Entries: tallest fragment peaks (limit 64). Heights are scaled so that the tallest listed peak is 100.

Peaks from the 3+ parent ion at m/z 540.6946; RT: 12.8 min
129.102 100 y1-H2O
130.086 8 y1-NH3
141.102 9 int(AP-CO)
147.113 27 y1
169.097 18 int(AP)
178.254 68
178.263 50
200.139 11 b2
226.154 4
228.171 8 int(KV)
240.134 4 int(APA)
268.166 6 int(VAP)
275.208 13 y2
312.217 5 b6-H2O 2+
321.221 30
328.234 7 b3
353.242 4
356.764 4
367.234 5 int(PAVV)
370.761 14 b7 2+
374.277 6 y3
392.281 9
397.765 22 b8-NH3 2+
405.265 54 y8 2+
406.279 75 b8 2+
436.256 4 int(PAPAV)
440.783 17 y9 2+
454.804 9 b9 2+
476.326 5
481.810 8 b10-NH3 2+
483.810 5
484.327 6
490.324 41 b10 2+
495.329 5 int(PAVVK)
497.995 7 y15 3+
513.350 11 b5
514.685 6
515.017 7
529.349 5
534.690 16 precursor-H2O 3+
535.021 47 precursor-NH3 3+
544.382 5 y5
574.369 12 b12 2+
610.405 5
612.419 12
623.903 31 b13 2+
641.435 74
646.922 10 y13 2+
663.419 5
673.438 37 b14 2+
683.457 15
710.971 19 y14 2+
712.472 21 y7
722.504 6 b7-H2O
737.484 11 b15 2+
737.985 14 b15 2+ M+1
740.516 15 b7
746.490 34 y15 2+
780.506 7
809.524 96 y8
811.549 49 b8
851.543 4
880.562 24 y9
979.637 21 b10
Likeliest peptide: KAKGKKVAPAPAVVKK
Estimated probability: 0.99
Modifications: none | Elemental formula: C75H138N22O17 | Share of listed intensity explained: 75% | Bond coverage: 13 of 15 | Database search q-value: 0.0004 | From protein: Large ribosomal subunit protein eL8 (RPL7A, P62424) | Position in protein: 6-21 | Protein's organism: Homo sapiens | Order not fixed by the main ion series: G4-K5, K6-V7

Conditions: Species: Homo sapiens. Sample conditions: material: brain tumor tissue; clinical group: medulloblastoma; extract: HLA class II immunoprecipitation (Tü39 and L243). Digestion protocol: none (no protease). MS/MS on Orbitrap Fusion Lumos, fragmentation by HCD.